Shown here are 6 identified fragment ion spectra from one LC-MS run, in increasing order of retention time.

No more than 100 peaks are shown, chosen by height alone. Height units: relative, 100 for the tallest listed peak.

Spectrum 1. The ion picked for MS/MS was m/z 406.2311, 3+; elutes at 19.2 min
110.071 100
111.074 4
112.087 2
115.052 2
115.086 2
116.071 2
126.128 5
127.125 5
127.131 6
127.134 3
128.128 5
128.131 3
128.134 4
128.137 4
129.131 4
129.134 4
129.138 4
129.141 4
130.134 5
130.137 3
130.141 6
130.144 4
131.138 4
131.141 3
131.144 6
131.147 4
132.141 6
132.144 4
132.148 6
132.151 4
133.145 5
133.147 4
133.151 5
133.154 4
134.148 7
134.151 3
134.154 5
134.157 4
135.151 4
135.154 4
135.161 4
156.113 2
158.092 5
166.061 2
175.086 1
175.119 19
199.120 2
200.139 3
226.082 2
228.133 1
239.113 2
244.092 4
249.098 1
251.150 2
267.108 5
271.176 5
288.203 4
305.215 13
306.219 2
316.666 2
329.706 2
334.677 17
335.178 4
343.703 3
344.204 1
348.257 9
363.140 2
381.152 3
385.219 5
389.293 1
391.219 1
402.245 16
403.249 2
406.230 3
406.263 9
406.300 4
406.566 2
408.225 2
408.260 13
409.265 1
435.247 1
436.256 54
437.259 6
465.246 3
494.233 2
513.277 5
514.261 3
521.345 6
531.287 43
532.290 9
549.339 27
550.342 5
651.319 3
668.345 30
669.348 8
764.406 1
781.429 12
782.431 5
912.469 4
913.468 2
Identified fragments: y1 +R at 175.119, y2 +L at 288.203, y3 +N at 402.245, y4 +E at 531.287, y5 +H at 668.345, y5^2 at 334.677, y6 +I at 781.429, y6^2 at 391.219, b1 +(tmtpro)-M at 436.256, b2 +I at 549.339, b3^2 +H at 343.703, b4^2 +E at 408.225, b5^2 +N at 465.246, y1-17 at 158.092, y2-17 at 271.176, y3-17 at 385.219, y4-18 at 513.277, y4-17 at 514.261, y5-17 at 651.319, y6-17 at 764.406, a1 at 408.260, a2 at 521.345, prec^3 at 406.230, int(NL-28) at 200.139, int(EN-18) at 226.082, int(NL) at 228.133, int(HE-28) at 239.113, int(EN) at 244.092, int(HE-18) at 249.098, int(IH) at 251.150, int(HE) at 267.108, int(HEN-18) at 363.140, int(HEN) at 381.152, int(IHEN) at 494.233, immonium H at 110.071, immonium R-17 at 112.087, tag ion at 305.215, tag reporter at 126.128, tag reporter at 127.125, tag reporter at 127.131, tag reporter at 127.134, tag reporter at 128.128, tag reporter at 128.131, tag reporter at 128.134, tag reporter at 128.137, tag reporter at 129.131, tag reporter at 129.134, tag reporter at 129.138, tag reporter at 129.141, tag reporter at 130.134, tag reporter at 130.137, tag reporter at 130.141, tag reporter at 130.144, tag reporter at 131.138, tag reporter at 131.141, tag reporter at 131.144, tag reporter at 131.147, tag reporter at 132.141, tag reporter at 132.144, tag reporter at 132.148, tag reporter at 132.151, tag reporter at 133.145, tag reporter at 133.147, tag reporter at 133.151, tag reporter at 133.154, tag reporter at 134.148, tag reporter at 134.151, tag reporter at 134.154, tag reporter at 134.157, tag reporter at 135.151, tag reporter at 135.154, tag reporter at 135.161, immonium H+i at 111.074, tag ion+i at 306.219, y5^2+i at 335.178, b3^2+i at 344.204, y3+i at 403.249, prec^3+i at 406.566, a1+i at 409.265, b1+i at 437.259, y4+i at 532.290, b2+i at 550.342, y5+i at 669.348, y6+i at 782.431
Suggested sequence: (tmtpro)-MIHENLR
Est. probability: 99%
Other possibilities: none found
Modifications: a TMTpro tag on the N-terminus
Error: -0.3 ppm
Intensity explained: 93%
Cleavages seen: 6 of 6
Protein match: Nucleolus and neural progenitor protein (NEPRO, Q6NW34)
Protein's organism: Homo sapiens

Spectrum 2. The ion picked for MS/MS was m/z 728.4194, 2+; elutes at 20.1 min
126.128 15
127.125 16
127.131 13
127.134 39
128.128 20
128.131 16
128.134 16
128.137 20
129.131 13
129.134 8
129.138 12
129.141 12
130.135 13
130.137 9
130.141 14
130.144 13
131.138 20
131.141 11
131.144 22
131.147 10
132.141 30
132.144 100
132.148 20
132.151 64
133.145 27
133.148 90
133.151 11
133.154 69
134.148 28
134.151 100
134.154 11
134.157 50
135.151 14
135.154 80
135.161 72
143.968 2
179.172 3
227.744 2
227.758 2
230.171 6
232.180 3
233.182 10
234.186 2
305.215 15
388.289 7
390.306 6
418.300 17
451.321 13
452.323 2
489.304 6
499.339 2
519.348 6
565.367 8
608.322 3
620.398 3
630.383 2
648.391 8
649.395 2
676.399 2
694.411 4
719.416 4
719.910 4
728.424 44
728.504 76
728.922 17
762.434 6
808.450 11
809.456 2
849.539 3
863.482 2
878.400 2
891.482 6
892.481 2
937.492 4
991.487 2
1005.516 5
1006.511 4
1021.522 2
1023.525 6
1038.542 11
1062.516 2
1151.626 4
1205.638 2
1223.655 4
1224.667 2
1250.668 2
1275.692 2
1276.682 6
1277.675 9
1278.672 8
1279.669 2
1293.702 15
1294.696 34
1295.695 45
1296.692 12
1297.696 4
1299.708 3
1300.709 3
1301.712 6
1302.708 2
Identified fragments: y1 +K(tmtpro) at 451.321, y2 +N at 565.367, y3 +E at 694.411, y4 +N at 808.450, y5 +E at 937.492, y6 +T at 1038.542, b1 +(tmtpro)-L at 418.300, b2 +T at 519.348, b3 +E at 648.391, b4 +N at 762.434, b5 +E at 891.482, b6 +N at 1005.516, y3-18 at 676.399, y6-17 at 1021.522, b3-18 at 630.383, a1 at 390.306, a3 at 620.398, a5 at 863.482, prec-18^2 at 719.416, prec-17^2 at 719.910, prec^2 at 728.424, tag ion at 305.215, tag reporter at 126.128, tag reporter at 127.125, tag reporter at 127.131, tag reporter at 127.134, tag reporter at 128.128, tag reporter at 128.131, tag reporter at 128.134, tag reporter at 128.137, tag reporter at 129.131, tag reporter at 129.134, tag reporter at 129.138, tag reporter at 129.141, tag reporter at 130.135, tag reporter at 130.137, tag reporter at 130.141, tag reporter at 130.144, tag reporter at 131.138, tag reporter at 131.141, tag reporter at 131.144, tag reporter at 131.147, tag reporter at 132.141, tag reporter at 132.144, tag reporter at 132.148, tag reporter at 132.151, tag reporter at 133.145, tag reporter at 133.148, tag reporter at 133.151, tag reporter at 133.154, tag reporter at 134.148, tag reporter at 134.151, tag reporter at 134.154, tag reporter at 134.157, tag reporter at 135.151, tag reporter at 135.154, tag reporter at 135.161, y1+i at 452.323, b3+i at 649.395, prec^2+i at 728.922, y4+i at 809.456, b5+i at 892.481, b6+i at 1006.511
Suggested sequence: (tmtpro)-LTENENK(tmtpro)
Est. probability: 99%
Other possibilities: none found
Modifications: a TMTpro tag on the N-terminus and a TMTpro tag on K7
Error: +1.1 ppm
Intensity explained: 81%
Cleavages seen: 6 of 6
Protein match: Protocadherin Fat 1 (FAT1, Q14517)
Protein's organism: Homo sapiens

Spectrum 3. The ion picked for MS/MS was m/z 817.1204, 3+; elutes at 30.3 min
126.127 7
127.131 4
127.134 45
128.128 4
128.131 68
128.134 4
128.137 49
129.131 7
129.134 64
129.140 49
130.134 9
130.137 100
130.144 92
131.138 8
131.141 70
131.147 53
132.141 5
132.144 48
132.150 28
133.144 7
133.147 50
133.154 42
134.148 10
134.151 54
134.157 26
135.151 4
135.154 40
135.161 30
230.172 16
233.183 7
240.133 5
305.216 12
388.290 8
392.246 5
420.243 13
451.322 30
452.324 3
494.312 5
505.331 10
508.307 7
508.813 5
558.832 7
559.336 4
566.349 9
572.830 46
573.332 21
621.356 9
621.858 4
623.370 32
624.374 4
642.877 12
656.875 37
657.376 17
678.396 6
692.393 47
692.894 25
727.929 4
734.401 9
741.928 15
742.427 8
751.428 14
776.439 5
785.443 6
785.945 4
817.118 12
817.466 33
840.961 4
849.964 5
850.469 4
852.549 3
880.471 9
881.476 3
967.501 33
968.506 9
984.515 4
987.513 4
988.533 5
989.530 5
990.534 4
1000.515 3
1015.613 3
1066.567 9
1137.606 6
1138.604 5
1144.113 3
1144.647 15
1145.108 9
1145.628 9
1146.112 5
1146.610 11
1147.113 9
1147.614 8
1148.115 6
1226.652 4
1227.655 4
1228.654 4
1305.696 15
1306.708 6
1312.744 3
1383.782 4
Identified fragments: y1 +K(tmtpro) at 451.322, y2 +D at 566.349, y3 +G at 623.370, y4 +Q at 751.428, y5 +E at 880.471, y6 +S at 967.501, y7 +V at 1066.567, y8 +A at 1137.606, y10 +PA at 1305.696, b1 +(tmtpro)-D at 420.243, b2 +K(tmtpro) at 852.549, b3 +Y at 1015.613, b3^2 at 508.307, b4 +E at 1144.647, b4^2 at 572.830, b5^2 +P at 621.356, b6 +A at 1312.744, b6^2 at 656.875, b7 +A at 1383.782, b7^2 at 692.393, b8^2 +V at 741.928, b9^2 +S at 785.443, b10^2 +E at 849.964, y4-17 at 734.401, b9-18^2 at 776.439, b10-18^2 at 840.961, a1 at 392.246, prec^3 at 817.118, int(PAA) at 240.133, tag ion at 305.216, tag reporter at 126.127, tag reporter at 127.131, tag reporter at 127.134, tag reporter at 128.128, tag reporter at 128.131, tag reporter at 128.134, tag reporter at 128.137, tag reporter at 129.131, tag reporter at 129.134, tag reporter at 129.140, tag reporter at 130.134, tag reporter at 130.137, tag reporter at 130.144, tag reporter at 131.138, tag reporter at 131.141, tag reporter at 131.147, tag reporter at 132.141, tag reporter at 132.144, tag reporter at 132.150, tag reporter at 133.144, tag reporter at 133.147, tag reporter at 133.154, tag reporter at 134.148, tag reporter at 134.151, tag reporter at 134.157, tag reporter at 135.151, tag reporter at 135.154, tag reporter at 135.161, y1+i at 452.324, b3^2+i at 508.813, b4^2+i at 573.332, b5^2+i at 621.858, y3+i at 624.374, b6^2+i at 657.376, b7^2+i at 692.894, b8^2+i at 742.427, b9^2+i at 785.945, b10^2+i at 850.469, y5+i at 881.476, y6+i at 968.506, y8+i at 1138.604, y10+i at 1306.708
Suggested sequence: (tmtpro)-DK(tmtpro)YEPAAVSEQGDK(tmtpro)
Est. probability: 99%
Other possibilities: none found
Modifications: a TMTpro tag on the N-terminus, a TMTpro tag on K2 and a TMTpro tag on K14
Error: +3.1 ppm
Intensity explained: 88%
Cleavages seen: 13 of 13
Protein match: Sodium/potassium-transporting ATPase subunit alpha-1 (ATP1A1, P05023)
Protein's organism: Homo sapiens

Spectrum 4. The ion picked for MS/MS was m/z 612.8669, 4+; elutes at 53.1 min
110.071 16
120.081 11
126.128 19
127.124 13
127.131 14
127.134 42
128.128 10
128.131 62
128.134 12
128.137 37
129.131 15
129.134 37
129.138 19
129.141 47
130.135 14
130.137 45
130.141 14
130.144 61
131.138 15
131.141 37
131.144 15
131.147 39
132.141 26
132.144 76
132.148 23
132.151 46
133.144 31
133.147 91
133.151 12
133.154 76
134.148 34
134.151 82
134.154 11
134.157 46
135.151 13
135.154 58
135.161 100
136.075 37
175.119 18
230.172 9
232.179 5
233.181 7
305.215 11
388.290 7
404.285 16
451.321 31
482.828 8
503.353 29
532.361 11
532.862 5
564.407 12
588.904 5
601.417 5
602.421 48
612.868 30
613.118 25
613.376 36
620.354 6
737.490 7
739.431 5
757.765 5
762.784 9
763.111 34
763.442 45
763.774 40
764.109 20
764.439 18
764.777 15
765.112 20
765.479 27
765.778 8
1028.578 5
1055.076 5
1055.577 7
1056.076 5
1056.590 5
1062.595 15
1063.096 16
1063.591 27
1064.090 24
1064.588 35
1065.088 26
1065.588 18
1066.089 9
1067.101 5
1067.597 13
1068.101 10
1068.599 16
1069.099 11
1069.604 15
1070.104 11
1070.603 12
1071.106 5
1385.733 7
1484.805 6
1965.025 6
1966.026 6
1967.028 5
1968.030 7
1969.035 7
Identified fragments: y1 +R at 175.119, y9 at 1385.733, y10 +V at 1484.805, b4^2 at 482.828, b5^2 +V at 532.361, b6^2 +L at 588.904, prec^4 at 612.868, tag ion at 305.215, tag reporter at 126.128, tag reporter at 127.124, tag reporter at 127.131, tag reporter at 127.134, tag reporter at 128.128, tag reporter at 128.131, tag reporter at 128.134, tag reporter at 128.137, tag reporter at 129.131, tag reporter at 129.134, tag reporter at 129.138, tag reporter at 129.141, tag reporter at 130.135, tag reporter at 130.137, tag reporter at 130.141, tag reporter at 130.144, tag reporter at 131.138, tag reporter at 131.141, tag reporter at 131.144, tag reporter at 131.147, tag reporter at 132.141, tag reporter at 132.144, tag reporter at 132.148, tag reporter at 132.151, tag reporter at 133.144, tag reporter at 133.147, tag reporter at 133.151, tag reporter at 133.154, tag reporter at 134.148, tag reporter at 134.151, tag reporter at 134.154, tag reporter at 134.157, tag reporter at 135.151, tag reporter at 135.154, tag reporter at 135.161, b5^2+i at 532.862, prec^4+i at 613.118
Suggested sequence: (tmtpro)-GK(tmtpro)AVVLMGK(tmtpro)NTMMR
Est. probability: 90%
Other possibilities: none found
Modifications: a TMTpro tag on the N-terminus, a TMTpro tag on K2 and a TMTpro tag on K9
Error: +1.0 ppm
Intensity explained: 62%
Cleavages seen: 4 of 13
Protein match: Large ribosomal subunit protein uL10 (RPLP0, P05388)
Protein's organism: Homo sapiens

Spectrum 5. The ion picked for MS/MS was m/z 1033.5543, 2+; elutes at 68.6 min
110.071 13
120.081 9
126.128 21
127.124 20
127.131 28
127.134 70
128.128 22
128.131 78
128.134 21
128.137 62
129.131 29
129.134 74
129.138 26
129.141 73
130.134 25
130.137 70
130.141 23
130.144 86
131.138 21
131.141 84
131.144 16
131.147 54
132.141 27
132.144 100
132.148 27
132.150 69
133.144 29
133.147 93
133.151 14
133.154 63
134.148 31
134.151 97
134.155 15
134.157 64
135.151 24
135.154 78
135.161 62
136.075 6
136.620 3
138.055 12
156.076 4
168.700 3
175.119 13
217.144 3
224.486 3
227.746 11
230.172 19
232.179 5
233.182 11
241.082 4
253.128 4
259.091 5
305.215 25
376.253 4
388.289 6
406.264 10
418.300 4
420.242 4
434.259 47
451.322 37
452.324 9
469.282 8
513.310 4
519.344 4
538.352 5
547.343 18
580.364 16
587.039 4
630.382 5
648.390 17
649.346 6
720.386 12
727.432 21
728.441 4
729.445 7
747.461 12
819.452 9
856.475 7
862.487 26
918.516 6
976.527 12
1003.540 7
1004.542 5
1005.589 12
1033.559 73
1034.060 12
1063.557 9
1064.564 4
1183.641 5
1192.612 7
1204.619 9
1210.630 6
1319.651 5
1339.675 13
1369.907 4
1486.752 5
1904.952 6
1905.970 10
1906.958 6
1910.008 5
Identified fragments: y1 +K(tmtpro) at 451.322, y2 +E at 580.364, y3 +F at 727.432, y4 +E at 856.475, y5 +F at 1003.540, y7 +NS at 1204.619, y8 +D at 1319.651, b1 +(tmtpro)-E at 434.259, b2 +L at 547.343, b3 +T at 648.390, b4 +V at 747.461, b5 +D at 862.487, b6 +N at 976.527, b7 +S at 1063.557, b8 +F at 1210.630, b9 +E at 1339.675, b10 +F at 1486.752, b3-18 at 630.382, b4-18 at 729.445, b8-18 at 1192.612, a1 at 406.264, a2 at 519.344, prec^2 at 1033.559, immonium F at 120.081, tag ion at 305.215, tag reporter at 126.128, tag reporter at 127.124, tag reporter at 127.131, tag reporter at 127.134, tag reporter at 128.128, tag reporter at 128.131, tag reporter at 128.134, tag reporter at 128.137, tag reporter at 129.131, tag reporter at 129.134, tag reporter at 129.138, tag reporter at 129.141, tag reporter at 130.134, tag reporter at 130.137, tag reporter at 130.141, tag reporter at 130.144, tag reporter at 131.138, tag reporter at 131.141, tag reporter at 131.144, tag reporter at 131.147, tag reporter at 132.141, tag reporter at 132.144, tag reporter at 132.148, tag reporter at 132.150, tag reporter at 133.144, tag reporter at 133.147, tag reporter at 133.151, tag reporter at 133.154, tag reporter at 134.148, tag reporter at 134.151, tag reporter at 134.155, tag reporter at 134.157, tag reporter at 135.151, tag reporter at 135.154, tag reporter at 135.161, y1+i at 452.324, y3+i at 728.441, y5+i at 1004.542, prec^2+i at 1034.060, b7+i at 1064.564
Suggested sequence: (tmtpro)-ELTVDNSFEFEK(tmtpro)
Est. probability: 99%
Other possibilities: none found
Modifications: a TMTpro tag on the N-terminus and a TMTpro tag on K12
Error: +3.7 ppm
Intensity explained: 90%
Cleavages seen: 11 of 11
Protein match: Probable ribosome biogenesis protein RLP24 (RSL24D1, Q9UHA3)
Protein's organism: Homo sapiens

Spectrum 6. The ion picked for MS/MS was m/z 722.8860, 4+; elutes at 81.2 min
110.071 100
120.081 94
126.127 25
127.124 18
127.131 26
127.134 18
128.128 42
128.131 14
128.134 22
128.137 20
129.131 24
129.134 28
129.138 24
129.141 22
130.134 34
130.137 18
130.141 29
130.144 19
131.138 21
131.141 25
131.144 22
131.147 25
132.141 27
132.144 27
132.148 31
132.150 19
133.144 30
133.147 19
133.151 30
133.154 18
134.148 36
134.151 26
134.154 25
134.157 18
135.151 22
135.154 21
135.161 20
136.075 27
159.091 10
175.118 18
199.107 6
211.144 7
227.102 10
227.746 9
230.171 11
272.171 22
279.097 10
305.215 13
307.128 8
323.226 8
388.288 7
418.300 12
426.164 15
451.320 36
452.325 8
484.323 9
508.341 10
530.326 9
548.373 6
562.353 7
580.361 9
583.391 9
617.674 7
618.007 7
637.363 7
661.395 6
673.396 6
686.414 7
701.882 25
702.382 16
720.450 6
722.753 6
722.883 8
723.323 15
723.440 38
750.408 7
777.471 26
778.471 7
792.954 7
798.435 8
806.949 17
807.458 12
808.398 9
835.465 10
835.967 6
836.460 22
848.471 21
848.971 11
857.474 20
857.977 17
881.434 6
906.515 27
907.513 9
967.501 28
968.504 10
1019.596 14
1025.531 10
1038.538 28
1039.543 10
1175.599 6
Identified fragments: y1 +R at 175.118, y6 at 673.396, y7 +Y at 836.460, y8 +M at 967.501, y9 +A at 1038.538, y10 +H at 1175.599, b3 +(tmtpro)-SLG at 562.353, b9^2 at 637.363, b10^2 +E at 701.882, b11^2 +P at 750.408, b12^2 +L at 806.949, b13^2 +T at 857.474, b14^3 +H at 617.674, b12-17^2 at 798.435, b13-18^2 at 848.471, immonium H at 110.071, immonium Y at 136.075, tag ion at 305.215, tag reporter at 126.127, tag reporter at 127.124, tag reporter at 127.131, tag reporter at 127.134, tag reporter at 128.128, tag reporter at 128.131, tag reporter at 128.134, tag reporter at 128.137, tag reporter at 129.131, tag reporter at 129.134, tag reporter at 129.138, tag reporter at 129.141, tag reporter at 130.134, tag reporter at 130.137, tag reporter at 130.141, tag reporter at 130.144, tag reporter at 131.138, tag reporter at 131.141, tag reporter at 131.144, tag reporter at 131.147, tag reporter at 132.141, tag reporter at 132.144, tag reporter at 132.148, tag reporter at 132.150, tag reporter at 133.144, tag reporter at 133.147, tag reporter at 133.151, tag reporter at 133.154, tag reporter at 134.148, tag reporter at 134.151, tag reporter at 134.154, tag reporter at 134.157, tag reporter at 135.151, tag reporter at 135.154, tag reporter at 135.161, b14^3+i at 618.007, b10^2+i at 702.382, b12^2+i at 807.458, b13-18^2+i at 848.971, b13^2+i at 857.977, y8+i at 968.504, y9+i at 1039.543
Suggested sequence: (tmtpro)-SLGLVDRNNEPLTHAMYNLASLR
Est. probability: 99%
Other possibilities: none found
Modifications: a TMTpro tag on the N-terminus
Error: -5.2 ppm
Intensity explained: 70%
Cleavages seen: 11 of 22
Protein match: ATP-dependent RNA helicase DHX30 (DHX30, Q7L2E3)
Protein's organism: Homo sapiens

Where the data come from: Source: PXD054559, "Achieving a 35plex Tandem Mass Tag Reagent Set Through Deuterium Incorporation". The analysed material came from Homo sapiens. Conditions of this sample: material: cells. Proteins were digested with trypsin. The data were collected using HCD fragmentation.